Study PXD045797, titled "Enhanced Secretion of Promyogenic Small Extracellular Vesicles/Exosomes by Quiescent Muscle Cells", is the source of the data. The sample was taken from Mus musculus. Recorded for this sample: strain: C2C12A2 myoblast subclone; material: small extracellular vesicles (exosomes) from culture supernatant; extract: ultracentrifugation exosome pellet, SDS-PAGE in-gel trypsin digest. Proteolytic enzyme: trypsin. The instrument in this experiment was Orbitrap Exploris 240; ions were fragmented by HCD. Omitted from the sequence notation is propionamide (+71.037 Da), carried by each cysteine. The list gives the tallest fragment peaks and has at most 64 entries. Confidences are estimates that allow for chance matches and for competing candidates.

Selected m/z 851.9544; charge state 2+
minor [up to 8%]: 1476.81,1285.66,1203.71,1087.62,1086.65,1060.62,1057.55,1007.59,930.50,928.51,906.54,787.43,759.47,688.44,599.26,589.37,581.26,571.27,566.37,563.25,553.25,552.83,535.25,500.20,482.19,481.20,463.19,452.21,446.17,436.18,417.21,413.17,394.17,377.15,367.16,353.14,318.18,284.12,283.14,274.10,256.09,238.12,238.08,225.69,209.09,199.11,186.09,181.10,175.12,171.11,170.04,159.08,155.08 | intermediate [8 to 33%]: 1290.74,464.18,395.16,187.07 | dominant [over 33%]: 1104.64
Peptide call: GEPSEVPHQQGILRR
Estimated confidence: highly likely
Other candidates: n/a
Mods: none | Elemental formula: C72H119N25O23 | Precursor error: +1.9 ppm | Intensity explained: 56% | Backbone bonds with an ion: 6 of 14 | Taxon: Mus musculus | Observed mass: 1701.894 Da | Order taken from the database: G1-E2, S4-E5, H8-R14
Fragment ions: 159.08 is a2, 171.11 is GI internal, 175.12 is y1, 186.09 is QG internal, 187.07 is b2, 284.12 is b3, 353.14 is b4-H2O, 482.19 is b5-H2O, 500.20 is b5, 552.83 is y9++, 571.27 is a6, 581.26 is b6-H2O, 599.26 is b6, 1007.59 is y8, 1087.62 is y9-NH3, 1104.64 is y9, 1203.71 is y10
Probably mixed in: EPGQSVPTFAVTSLLR, 2+, precursor 851.46. Ions: 589.37 is y5, 688.44 is y6, 759.47 is y7, 906.54 is y8, 1290.74 is y12